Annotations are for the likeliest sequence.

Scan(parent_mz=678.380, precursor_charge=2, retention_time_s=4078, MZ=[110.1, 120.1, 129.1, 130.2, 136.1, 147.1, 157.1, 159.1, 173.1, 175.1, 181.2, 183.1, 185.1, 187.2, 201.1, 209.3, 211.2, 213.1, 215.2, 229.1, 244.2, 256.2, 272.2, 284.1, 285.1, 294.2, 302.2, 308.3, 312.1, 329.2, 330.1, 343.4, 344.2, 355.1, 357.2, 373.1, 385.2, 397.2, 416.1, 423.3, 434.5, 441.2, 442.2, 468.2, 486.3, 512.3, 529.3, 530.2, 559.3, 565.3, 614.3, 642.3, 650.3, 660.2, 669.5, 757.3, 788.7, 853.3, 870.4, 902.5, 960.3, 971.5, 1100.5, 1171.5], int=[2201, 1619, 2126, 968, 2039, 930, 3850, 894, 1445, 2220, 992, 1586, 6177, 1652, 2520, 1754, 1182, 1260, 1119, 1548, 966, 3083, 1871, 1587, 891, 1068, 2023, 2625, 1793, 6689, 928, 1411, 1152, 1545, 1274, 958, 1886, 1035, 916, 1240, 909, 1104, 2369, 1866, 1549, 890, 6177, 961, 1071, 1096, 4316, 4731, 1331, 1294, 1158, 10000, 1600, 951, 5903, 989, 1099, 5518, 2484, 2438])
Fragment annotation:
157.1 a2 or y1-H2O
175.1 y1
185.1 b2
256.2 b3
312.1 y3-NH3
329.2 y3
357.2 a4
385.2 b4
442.2 y4
468.2 b5-H2O
486.3 b5
512.3 y5-NH3
529.3 y5
530.2 y5+i
642.3 y6
669.5 prec-H2O^2
757.3 y7
870.4 y8
971.5 y9
1100.5 y10
1171.5 y11
Interpretation: LAAETIDISLPGR (confidence 0.99)
Modifications: none
Intensity explained: 54%
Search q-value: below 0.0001
Measured neutral mass: 1354.745 Da
Order not fixed by the main ion series: L1-A2, P11-G12

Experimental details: This one is from Salmonella phage SPN3US. Experimental condition: material: cells; medium: M9CA medium with glucose. Digest: trypsin. Instrument: Orbitrap Fusion Lumos. MS2 resolution: low (0.5 m/z tolerance).